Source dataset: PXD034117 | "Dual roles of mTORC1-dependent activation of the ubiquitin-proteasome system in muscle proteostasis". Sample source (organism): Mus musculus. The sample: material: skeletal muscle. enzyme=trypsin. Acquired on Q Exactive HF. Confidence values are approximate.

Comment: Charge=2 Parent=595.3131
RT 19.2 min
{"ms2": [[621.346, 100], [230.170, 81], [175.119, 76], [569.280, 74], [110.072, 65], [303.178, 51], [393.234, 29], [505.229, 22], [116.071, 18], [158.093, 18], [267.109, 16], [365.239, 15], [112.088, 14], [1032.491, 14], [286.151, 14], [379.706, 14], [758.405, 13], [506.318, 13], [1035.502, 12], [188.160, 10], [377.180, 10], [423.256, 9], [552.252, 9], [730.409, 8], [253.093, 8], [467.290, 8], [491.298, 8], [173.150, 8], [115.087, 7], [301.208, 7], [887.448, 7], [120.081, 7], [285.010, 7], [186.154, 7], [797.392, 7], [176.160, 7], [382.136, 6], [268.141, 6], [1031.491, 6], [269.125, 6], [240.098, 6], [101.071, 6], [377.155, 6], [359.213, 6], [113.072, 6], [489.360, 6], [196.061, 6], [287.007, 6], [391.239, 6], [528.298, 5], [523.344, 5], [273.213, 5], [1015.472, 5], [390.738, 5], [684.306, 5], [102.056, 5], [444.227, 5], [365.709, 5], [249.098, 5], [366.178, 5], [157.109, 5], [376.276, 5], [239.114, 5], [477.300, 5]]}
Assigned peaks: 101.071 [imm(Q)], 102.056 [imm(E)], 110.072 [imm(H)], 112.088 [imm(R-NH3)], 157.109 [y1-H2O], 158.093 [y1-NH3], 175.119 [y1], 230.170 [whole tag], 239.114 [int. HE-CO], 249.098 [int. HE-H2O], 253.093 [int. DH], 267.109 [int. HE], 286.151 [y2-NH3], 303.178 [y2], 365.239 [a1], 366.178 [int. LDH], 379.706 [b4(2+)], 382.136 [int. DHE], 393.234 [b1], 444.227 [b5(2+)], 506.318 [b2], 552.252 [y4-NH3], 569.280 [y4], 621.346 [b3], 684.306 [y5], 730.409 [a4], 758.405 [b4], 797.392 [y6], 887.448 [b5]
Rank 1: [+229.1629]-YLDHEQR, probability 0.99
Explained intensity: 72% | Bond coverage: 6 of 6 | Protein match: 3222402P14Rik protein (Ppp2r3a, B2RXC8) | Stretches of unproven order: none